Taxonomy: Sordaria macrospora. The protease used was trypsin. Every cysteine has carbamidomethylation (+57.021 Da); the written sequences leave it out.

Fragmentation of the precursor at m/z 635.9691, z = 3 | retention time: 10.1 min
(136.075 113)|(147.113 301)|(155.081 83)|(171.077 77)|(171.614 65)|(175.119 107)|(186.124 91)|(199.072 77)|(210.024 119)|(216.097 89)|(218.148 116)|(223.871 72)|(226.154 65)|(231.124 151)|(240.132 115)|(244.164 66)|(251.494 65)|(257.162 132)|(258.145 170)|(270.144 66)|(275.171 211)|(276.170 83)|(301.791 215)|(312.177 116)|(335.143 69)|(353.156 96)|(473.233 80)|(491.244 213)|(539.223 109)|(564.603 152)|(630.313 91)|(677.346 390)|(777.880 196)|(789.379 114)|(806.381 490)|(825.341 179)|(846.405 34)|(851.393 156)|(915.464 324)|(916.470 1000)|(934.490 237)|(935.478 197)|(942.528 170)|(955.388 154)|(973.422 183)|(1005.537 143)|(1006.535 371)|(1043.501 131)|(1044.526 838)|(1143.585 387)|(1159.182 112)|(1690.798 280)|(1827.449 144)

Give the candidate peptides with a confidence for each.
TNHADTNAFKESVSEQK 0.99

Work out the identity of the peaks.
147.11: y1, 199.07: b2-NH3, 216.10: b2, 257.16: y2-H2O, 258.15: y2-NH3, 275.17: y2, 276.17: internal FK, 335.14: b3-H2O, 353.16: b3, 473.23: y4-H2O, 491.24: y4, 539.22: b5, 677.35: y6, 806.38: y7, 825.34: b8, 916.47: y8-H2O, 934.49: y8, 955.39: b9-NH3, 1690.80: y15

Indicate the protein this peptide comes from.
ABC transporter domain-containing protein (SMACR_08509, A0A8S8ZRV6), residues 520 to 536.

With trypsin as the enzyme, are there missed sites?
Cleavage did not occur after K10; the total is 1.

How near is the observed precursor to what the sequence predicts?
The mass error is -0.5 ppm, as the calculated m/z is 635.9694.